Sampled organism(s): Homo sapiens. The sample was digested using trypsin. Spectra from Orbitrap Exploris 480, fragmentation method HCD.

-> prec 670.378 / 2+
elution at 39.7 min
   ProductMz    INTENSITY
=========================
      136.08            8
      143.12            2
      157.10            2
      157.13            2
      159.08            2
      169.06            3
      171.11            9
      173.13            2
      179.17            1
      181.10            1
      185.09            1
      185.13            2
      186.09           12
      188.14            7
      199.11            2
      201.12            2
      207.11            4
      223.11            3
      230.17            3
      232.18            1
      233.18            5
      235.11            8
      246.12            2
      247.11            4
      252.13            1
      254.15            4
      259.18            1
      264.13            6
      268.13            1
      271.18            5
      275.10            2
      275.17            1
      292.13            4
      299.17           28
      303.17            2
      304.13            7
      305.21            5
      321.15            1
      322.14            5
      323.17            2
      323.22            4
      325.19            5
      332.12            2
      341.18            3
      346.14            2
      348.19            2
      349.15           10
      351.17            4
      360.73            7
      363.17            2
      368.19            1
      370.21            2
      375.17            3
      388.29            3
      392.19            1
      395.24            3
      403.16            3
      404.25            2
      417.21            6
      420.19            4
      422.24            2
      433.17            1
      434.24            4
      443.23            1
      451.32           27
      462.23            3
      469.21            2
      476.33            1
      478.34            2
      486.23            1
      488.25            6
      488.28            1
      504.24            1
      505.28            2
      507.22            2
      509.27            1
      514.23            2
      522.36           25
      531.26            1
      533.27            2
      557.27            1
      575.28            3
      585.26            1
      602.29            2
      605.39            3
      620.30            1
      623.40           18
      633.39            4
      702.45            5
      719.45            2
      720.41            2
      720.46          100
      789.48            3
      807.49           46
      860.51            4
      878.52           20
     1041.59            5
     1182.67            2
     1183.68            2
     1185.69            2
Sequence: LGQYASPTAK[+304.2071], probability 0.99
Calculated mass: 1338.7468 Da; Matched intensity: 73%
Peak annotations: 136.08 -> Imm-Y, 143.12 -> a2, 157.10 -> SP-CO internal, 159.08 -> AS internal, 171.11 -> b2, 181.10 -> PT-H2O internal, 185.09 -> SP internal, 186.09 -> GQ internal, 199.11 -> PT internal, 207.11 -> YA-CO internal, 235.11 -> YA internal, 264.13 -> QY-CO internal, 271.18 -> a3, 292.13 -> QY internal, 299.17 -> b3, 304.13 -> YAS-H2O internal, 305.21 -> tag ion, 322.14 -> YAS internal, 349.15 -> GQY internal, 363.17 -> QYA internal, 395.24 -> y5-H2O(2+), 404.25 -> y5(2+), 420.19 -> GQYA internal, 434.24 -> a4, 451.32 -> y1, 462.23 -> b4, 505.28 -> a5, 522.36 -> y2, 533.27 -> b5, 602.29 -> b6-H2O, 605.39 -> y3-H2O, 620.30 -> b6, 623.40 -> y3, 702.45 -> y4-H2O, 720.46 -> y4, 789.48 -> y5-H2O, 807.49 -> y5, 860.51 -> y6-H2O, 878.52 -> y6, 1041.59 -> y7